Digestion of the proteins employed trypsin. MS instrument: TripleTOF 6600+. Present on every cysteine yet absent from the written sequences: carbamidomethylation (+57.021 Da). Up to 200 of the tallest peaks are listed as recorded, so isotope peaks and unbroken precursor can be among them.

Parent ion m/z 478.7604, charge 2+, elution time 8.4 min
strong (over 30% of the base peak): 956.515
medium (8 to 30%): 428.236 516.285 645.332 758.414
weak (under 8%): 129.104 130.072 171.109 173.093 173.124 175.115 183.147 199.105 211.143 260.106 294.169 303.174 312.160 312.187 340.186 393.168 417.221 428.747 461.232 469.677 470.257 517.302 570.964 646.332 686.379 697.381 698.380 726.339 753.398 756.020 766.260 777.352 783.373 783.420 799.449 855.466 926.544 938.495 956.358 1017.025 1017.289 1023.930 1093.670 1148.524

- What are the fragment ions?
  175.12 (y1 +R), 303.17 (y2 +Q), 417.22 (y3 +N), 516.29 (y4 +V), 645.33 (y5 +E), 758.41 (y6 +L), 855.47 (y7 +P), 428.24 (y7^2), 199.11 (b2 +TP), 312.19 (b3 +L), 171.11 (a2), 470.26 (precursor-NH3^2), 956.52 (precursor), 340.19 (internal PLE), 646.33 (y5 M+1)

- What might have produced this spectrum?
  TPLEVNQR 99%

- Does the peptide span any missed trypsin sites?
  No, none.